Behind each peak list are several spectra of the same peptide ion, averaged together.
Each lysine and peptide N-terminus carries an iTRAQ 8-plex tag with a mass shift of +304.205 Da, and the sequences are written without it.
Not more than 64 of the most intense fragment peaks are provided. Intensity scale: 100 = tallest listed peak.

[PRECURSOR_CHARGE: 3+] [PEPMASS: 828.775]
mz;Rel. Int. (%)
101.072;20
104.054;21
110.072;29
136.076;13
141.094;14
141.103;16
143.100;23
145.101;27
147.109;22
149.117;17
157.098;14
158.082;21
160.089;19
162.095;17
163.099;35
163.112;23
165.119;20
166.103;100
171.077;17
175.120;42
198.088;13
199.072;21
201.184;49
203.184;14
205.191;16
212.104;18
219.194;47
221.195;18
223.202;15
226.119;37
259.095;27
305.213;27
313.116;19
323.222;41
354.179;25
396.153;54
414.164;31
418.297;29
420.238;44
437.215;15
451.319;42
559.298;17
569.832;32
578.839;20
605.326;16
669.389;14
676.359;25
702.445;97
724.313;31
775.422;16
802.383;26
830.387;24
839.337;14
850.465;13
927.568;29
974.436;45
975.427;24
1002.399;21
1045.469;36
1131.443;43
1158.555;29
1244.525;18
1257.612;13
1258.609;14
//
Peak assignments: y1 +R at 175.120 | y4 +QQQ at 559.298 | y6 +NE at 802.383 | y8 +GD at 974.436 | y9 +A at 1045.469 | y10 +L at 1158.555 | y11 +V at 1257.612 | b1 +L at 418.297 | b4 +GLN at 702.445 | b6 +PQ at 927.568 | int. PQQ at 354.179 | Q immonium at 101.072 | intact tag at 305.213 | y8 iso1 at 975.427 | y11 iso1 at 1258.609
Proposed sequence: LGLNPQQTAVLAGDNEQQQR (99%)
Formula: C97[13C]7H174N33[15N]O36
Source protein: Biotin synthase (bioB, P12996)
Species: Escherichia coli
Order not fixed by the main ion series: G2-N4, P5-Q6, Q7-A9, G13-D14, N15-E16

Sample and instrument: Organism of origin: Escherichia coli. Frag. method: HCD.